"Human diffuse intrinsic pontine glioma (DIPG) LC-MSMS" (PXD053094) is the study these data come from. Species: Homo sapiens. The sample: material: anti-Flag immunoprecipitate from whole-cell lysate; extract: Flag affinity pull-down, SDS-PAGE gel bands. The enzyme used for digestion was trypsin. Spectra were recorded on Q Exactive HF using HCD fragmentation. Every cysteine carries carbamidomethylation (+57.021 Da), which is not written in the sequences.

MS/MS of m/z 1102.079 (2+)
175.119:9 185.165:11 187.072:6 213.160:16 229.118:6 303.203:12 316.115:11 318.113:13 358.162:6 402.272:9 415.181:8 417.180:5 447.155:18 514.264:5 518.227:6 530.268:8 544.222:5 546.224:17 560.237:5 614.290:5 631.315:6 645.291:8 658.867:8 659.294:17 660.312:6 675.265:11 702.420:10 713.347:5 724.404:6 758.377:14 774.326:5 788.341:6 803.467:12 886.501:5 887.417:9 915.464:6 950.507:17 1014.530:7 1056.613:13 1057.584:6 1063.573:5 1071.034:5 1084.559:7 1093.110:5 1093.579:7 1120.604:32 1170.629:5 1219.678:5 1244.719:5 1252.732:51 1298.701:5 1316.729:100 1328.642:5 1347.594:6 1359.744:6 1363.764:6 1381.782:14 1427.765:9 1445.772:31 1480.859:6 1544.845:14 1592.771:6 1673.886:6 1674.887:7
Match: VIMGEEVEPVGLM[Oxidation]TGSGVVGVK (prob. 0.99)
Modified residues: oxidation on M13
Molecular formula: C95H163N23O32S2
Theoretical neutral mass: 2202.1276 Da
Explained intensity: 68%
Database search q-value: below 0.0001
Taxon: Homo sapiens
Measured neutral mass: 2202.143 Da
Annotation: 185.165 (a2) | 187.072 (int(GE)) | 213.160 (b2) | 229.118 (int(EV)) | 303.203 (y3) | 316.115 (int(GEE)) | 318.113 (int(MGE)) | 358.162 (int(EEV)) | 402.272 (y4) | 415.181 (int(GEEV)) | 447.155 (int(MGEE)) | 530.268 (b5) | 658.867 (y14^2) | 702.420 (y8) | 758.377 (b7) | 803.467 (y9) | 886.501 (y10-CH4SO) | 887.417 (b8) | 950.507 (y10) | 1056.613 (y12-CH4SO) | 1063.573 (y11) | 1120.604 (y12) | 1219.678 (y13) | 1252.732 (y14-CH4SO) | 1298.701 (y14-H2O) | 1316.729 (y14) | 1427.765 (y15-H2O) | 1445.772 (y15) | 1544.845 (y16) | 1673.886 (y17) | 1674.887 (y17 M+1)